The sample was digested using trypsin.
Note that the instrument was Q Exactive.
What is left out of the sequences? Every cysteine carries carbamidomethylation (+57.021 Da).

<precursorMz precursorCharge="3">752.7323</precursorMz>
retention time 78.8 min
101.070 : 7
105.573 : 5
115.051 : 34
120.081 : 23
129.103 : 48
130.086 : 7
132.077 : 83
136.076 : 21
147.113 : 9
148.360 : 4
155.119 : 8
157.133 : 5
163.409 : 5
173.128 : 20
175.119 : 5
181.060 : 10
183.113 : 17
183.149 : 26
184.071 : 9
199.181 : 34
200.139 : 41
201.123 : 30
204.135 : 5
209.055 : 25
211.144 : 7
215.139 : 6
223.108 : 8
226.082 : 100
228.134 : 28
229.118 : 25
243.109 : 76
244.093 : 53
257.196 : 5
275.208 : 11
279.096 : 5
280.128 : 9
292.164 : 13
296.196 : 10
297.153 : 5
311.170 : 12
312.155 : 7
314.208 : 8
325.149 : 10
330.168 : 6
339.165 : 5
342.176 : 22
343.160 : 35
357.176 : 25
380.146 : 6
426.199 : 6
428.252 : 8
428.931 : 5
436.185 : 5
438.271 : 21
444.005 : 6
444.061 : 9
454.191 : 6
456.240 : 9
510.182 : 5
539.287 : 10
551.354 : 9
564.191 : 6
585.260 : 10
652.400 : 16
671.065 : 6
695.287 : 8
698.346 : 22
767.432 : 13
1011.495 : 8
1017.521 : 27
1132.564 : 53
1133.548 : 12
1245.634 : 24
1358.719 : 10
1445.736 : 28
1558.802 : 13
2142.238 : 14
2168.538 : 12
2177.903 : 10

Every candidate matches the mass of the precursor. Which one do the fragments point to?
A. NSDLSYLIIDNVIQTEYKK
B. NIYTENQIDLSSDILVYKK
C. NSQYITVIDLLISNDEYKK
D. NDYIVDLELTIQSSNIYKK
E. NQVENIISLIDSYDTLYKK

E, NQVENIISLIDSYDTLYKK. For the b and y ions, the match counts are 3 for A, 4 for B, 3 for C, 4 for D and 14 for E.

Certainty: 0.99
Ions assigned:
* 226.082 = b2-NH3
* 243.109 = b2
* 129.103 = y1-H2O
* 343.160 = VEN internal
* 1445.736 = y12
* 1017.521 = y8
* 357.176 = QVE internal
* 1245.634 = y10
* 342.176 = b3
* 698.346 = b6
* 438.271 = y3
* 136.076 = imm. Y
* 652.400 = y5
* 767.432 = y6
* 275.208 = y2
* 585.260 = b5
* 296.196 = IIS-H2O internal
* 325.149 = b3-NH3
* 1358.719 = y11
* 147.113 = y1
* 551.354 = y4
* 428.252 = NIIS internal
* 314.208 = IIS internal
* 312.155 = DTL-H2O internal
* 101.070 = imm. Q
* 130.086 = y1-NH3
* 330.168 = DTL internal
* 380.146 = YDT internal
* 454.191 = b4-NH3
* 339.165 = QVE-H2O internal
* 257.196 = y2-H2O